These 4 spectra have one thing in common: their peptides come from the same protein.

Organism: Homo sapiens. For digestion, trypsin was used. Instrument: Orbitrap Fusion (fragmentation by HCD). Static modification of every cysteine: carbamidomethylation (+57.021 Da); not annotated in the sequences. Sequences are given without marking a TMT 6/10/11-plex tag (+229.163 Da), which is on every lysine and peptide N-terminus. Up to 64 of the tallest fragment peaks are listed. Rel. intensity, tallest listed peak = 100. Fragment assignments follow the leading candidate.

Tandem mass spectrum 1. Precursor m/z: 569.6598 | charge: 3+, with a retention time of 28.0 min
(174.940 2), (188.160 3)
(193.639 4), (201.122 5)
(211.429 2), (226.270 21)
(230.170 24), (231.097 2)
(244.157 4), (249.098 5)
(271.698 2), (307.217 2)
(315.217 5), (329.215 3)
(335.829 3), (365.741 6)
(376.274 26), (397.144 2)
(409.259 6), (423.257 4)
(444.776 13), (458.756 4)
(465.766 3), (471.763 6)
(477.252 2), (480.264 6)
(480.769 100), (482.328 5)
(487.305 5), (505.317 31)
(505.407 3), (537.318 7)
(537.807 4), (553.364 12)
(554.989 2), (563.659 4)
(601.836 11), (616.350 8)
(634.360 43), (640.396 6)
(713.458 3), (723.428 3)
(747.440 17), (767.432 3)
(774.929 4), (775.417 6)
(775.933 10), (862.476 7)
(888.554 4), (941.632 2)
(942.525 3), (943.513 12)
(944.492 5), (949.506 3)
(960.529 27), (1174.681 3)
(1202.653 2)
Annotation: 376.274 (y1 +K), 505.317 (y2 +E), 634.360 (y3 +E), 747.440 (y4 +I), 862.476 (y5 +D), 949.506 (y6 +S), 193.639 (b1^2 +R), 329.215 (b4^2 +LAS), 423.257 (b6^2 +TS), 960.529 (b7 +D), 480.769 (b7^2), 537.318 (b8^2 +I), 1202.653 (b9 +E), 601.836 (b9^2), 487.305 (y2-H2O), 244.157 (y2-H2O^2), 616.350 (y3-H2O), 482.328 (b2-NH3), 553.364 (b3-NH3), 640.396 (b4-NH3), 942.525 (b7-H2O), 943.513 (b7-NH3), 471.763 (b7-H2O^2), 563.659 (parent-H2O^3), 230.170 (cleaved tag)
ID: RLASTSDIEEK
P(correct): 0.99

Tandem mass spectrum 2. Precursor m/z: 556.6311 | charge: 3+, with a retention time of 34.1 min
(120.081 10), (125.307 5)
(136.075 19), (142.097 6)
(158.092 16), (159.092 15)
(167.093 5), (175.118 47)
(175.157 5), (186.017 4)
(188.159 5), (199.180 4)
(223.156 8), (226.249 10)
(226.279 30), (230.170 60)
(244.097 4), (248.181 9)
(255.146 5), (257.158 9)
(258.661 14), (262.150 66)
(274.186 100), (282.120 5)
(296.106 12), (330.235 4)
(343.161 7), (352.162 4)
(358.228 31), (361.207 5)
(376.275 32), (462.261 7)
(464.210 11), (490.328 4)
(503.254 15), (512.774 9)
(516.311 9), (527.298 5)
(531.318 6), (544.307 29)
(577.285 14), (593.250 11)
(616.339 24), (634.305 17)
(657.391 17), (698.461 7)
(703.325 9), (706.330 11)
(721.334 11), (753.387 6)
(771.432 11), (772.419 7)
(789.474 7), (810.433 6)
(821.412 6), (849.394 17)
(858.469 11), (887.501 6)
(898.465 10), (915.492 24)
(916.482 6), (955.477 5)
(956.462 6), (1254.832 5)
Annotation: 175.118 (y1 +R), 274.186 (y2 +V), 503.254 (y4 +ND), 616.339 (y5 +I), 358.228 (b1 +Q), 544.307 (b2 +W), 657.391 (b3 +L), 771.432 (b4 +N), 858.469 (b5 +S), 915.492 (b6 +G), 158.092 (y1-NH3), 257.158 (y2-NH3), 898.465 (b6-NH3), 330.235 (a1), 516.311 (a2), 282.120 (int(SGH)), 343.161 (int(IND)), 159.092 (Imm-W), 230.170 (cleaved tag)
ID: QWLNSGHINDVR
P(correct): 0.99

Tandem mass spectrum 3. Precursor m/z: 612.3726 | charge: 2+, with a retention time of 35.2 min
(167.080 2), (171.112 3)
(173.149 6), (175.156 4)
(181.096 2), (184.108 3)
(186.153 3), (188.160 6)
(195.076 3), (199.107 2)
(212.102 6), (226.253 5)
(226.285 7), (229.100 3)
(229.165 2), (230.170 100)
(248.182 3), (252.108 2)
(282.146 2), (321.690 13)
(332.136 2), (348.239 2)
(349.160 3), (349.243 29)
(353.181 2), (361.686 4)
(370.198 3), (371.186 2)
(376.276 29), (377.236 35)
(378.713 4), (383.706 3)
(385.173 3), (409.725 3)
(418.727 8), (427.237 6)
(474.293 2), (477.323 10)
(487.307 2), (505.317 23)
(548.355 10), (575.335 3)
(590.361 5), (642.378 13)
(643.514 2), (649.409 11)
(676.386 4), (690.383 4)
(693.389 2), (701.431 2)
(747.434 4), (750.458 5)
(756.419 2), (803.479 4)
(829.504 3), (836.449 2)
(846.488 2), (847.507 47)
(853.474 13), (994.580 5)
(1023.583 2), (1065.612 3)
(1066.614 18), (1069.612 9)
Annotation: 376.276 (y1 +K), 477.323 (y2 +T), 548.355 (y3 +A), 649.409 (y4 +T), 750.458 (y5 +T), 847.507 (y6 +P), 377.236 (b1 +F), 474.293 (b2 +P), 575.335 (b3 +T), 676.386 (b4 +T), 747.434 (b5 +A), 829.504 (y6-H2O), 349.243 (a1), 230.170 (cleaved tag)
ID: FPTTATK
P(correct): 0.99

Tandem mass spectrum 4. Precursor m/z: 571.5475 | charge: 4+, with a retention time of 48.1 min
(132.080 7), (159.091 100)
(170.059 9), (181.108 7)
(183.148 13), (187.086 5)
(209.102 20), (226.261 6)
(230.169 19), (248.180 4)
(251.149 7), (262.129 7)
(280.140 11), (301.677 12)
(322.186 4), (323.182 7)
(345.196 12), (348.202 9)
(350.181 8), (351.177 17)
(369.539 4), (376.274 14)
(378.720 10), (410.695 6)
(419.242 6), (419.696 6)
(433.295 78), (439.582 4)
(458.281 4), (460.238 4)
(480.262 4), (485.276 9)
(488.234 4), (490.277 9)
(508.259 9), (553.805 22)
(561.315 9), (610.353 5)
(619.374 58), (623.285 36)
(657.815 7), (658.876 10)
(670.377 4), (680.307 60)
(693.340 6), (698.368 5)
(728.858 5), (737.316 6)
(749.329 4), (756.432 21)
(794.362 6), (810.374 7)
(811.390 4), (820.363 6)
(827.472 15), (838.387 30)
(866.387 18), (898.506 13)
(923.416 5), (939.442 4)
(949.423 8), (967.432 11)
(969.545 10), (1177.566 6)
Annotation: 376.274 (y1 +K), 433.295 (y2 +G), 619.374 (y3 +W), 756.432 (y4 +H), 378.720 (y4^2), 827.472 (y5 +A), 898.506 (y6 +A), 969.545 (y7 +A), 485.276 (y7^2), 553.805 (y8^2 +H), 369.539 (y8^3), 658.876 (y10^2 +PL), 439.582 (y10^3), 345.196 (b1 +D), 508.259 (b2 +Y), 623.285 (b3 +D), 680.307 (b4 +G), 866.387 (b5 +W), 967.432 (b6 +T), 1177.566 (b8 +PL), 657.815 (b9^2 +H), 693.340 (b10^2 +A), 728.858 (b11^2 +A), 301.677 (y3-NH3^2), 949.423 (b6-H2O), 480.262 (a2), 838.387 (a5), 939.442 (a6), 181.108 (int(HA-CO)), 209.102 (int(HA)), 251.149 (int(LH)), 280.140 (int(HAA)), 322.186 (int(LHA)), 348.202 (int(PLH)), 351.177 (int(HAAA)), 419.242 (int(PLHA)), 490.277 (int(PLHAA)), 561.315 (int(PLHAAA)), 159.091 (Imm-W), 230.169 (cleaved tag)
ID: DYDGWTPLHAAAHWGK
P(correct): 0.99

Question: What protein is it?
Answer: Protein phosphatase 1 regulatory subunit 12A (PPP1R12A, O14974).

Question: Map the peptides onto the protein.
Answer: QWLNSGHINDVR (183-194), DYDGWTPLHAAAHWGK (229-244), FPTTATK (414-420), RLASTSDIEEK (504-514).

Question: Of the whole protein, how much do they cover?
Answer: In residues: 46 of 1030, or 4%.